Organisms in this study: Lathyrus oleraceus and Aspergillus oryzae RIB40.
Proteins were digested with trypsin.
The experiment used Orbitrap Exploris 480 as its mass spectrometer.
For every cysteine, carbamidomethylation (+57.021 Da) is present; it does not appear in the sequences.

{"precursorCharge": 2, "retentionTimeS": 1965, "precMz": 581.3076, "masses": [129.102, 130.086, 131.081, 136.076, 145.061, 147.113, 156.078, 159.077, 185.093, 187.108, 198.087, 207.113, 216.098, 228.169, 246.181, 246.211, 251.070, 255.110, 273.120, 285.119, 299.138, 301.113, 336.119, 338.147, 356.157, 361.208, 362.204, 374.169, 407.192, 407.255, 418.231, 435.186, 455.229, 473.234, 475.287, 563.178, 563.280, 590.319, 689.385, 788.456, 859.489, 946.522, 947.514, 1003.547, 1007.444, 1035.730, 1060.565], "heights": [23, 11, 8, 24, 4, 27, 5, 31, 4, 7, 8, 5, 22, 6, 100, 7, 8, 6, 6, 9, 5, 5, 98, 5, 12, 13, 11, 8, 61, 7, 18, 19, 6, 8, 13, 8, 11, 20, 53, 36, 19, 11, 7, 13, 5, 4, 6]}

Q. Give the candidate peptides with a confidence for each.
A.
* TGGSAVVDLNTK (confidence 99%)

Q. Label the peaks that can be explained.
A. 689.385 y6; 788.456 y7; 159.077 b2; 147.113 y1; 129.102 y1-H2O; 216.098 b3; 590.319 y5; 859.489 y8; 475.287 y4; 1003.547 y10; 356.157 b5-H2O; 362.204 y3; 130.086 y1-NH3; 946.522 y9; 285.119 b4-H2O; 131.081 a2; 198.087 b3-H2O; 473.234 b6; 374.169 b5; 1060.565 y11; 455.229 b6-H2O; 273.120 int(GGSA); 145.061 int(GS)